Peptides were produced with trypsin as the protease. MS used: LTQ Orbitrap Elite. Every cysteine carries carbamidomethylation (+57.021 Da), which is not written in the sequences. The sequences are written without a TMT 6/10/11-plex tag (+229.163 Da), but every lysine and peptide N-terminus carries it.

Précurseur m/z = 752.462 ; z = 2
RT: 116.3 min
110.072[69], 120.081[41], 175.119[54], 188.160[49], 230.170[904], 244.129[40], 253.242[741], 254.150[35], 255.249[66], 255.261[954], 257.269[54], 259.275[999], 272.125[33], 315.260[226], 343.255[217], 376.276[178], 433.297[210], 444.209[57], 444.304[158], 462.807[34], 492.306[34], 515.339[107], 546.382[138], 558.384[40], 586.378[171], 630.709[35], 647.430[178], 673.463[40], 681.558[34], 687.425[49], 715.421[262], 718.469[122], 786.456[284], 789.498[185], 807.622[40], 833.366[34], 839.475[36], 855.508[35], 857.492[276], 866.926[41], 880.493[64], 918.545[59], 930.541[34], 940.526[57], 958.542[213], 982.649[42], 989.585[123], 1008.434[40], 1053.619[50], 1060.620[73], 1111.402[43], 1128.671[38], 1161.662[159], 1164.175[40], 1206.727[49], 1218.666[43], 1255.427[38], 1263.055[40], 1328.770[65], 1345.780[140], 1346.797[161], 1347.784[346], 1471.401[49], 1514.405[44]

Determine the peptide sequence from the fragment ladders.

From precursor m/z 752.462 and charge 2+, the neutral mass comes to 1502.909 Da.

y ions read from the C-terminal end; the starting point is water plus a proton (19.018):
y1 376.276: +357.258 = K(+229.16)
y2 433.297: +57.021 = G
y3 546.382: +113.085 = L/I
y4 647.430: +101.048 = T
y5 718.469: +71.039 = A
y6 789.498: +71.029 = A
y7 918.545: +129.047 = E
y8 989.585: +71.040 = A
y9 1060.620: +71.035 = A
y10 1161.662: +101.042 = T
From the final y ion to the whole peptide (MH+): 342.25 = L/I with the terminal +229.16

b ladder (N-terminus first), start = proton (1.007):
b1 343.255: +342.248 = L/I with the terminal +229.16
b2 444.304: +101.049 = T
b3 515.339: +71.035 = A
b4 586.378: +71.039 = A
b5 715.421: +129.043 = E
b6 786.456: +71.035 = A
b7 857.492: +71.036 = A
b8 958.542: +101.050 = T
Last b ion to MH+ minus water: 527.36 = an unassigned stretch

The match is the peptide ITAAEAATIGK. Its calculated mass is 1502.907 Da. Note that the steps do not separate L from I.

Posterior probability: 0.99
Peak identities:
230.170  cleaved tag
244.129  TAA internal
272.125  AAE internal
315.260  a(1)
343.255  b(1)
376.276  y(1)
433.297  y(2)
444.304  b(2)
515.339  b(3)
546.382  y(3)
558.384  a(4)
586.378  b(4)
647.430  y(4)
687.425  a(5)
715.421  b(5)
718.469  y(5)
786.456  b(6)
789.498  y(6)
839.475  b(7)-H2O
857.492  b(7)
918.545  y(7)
930.541  a(8)
940.526  b(8)-H2O
958.542  b(8)
989.585  y(8)
1053.619  b(9)-H2O
1060.620  y(9)
1161.662  y(10)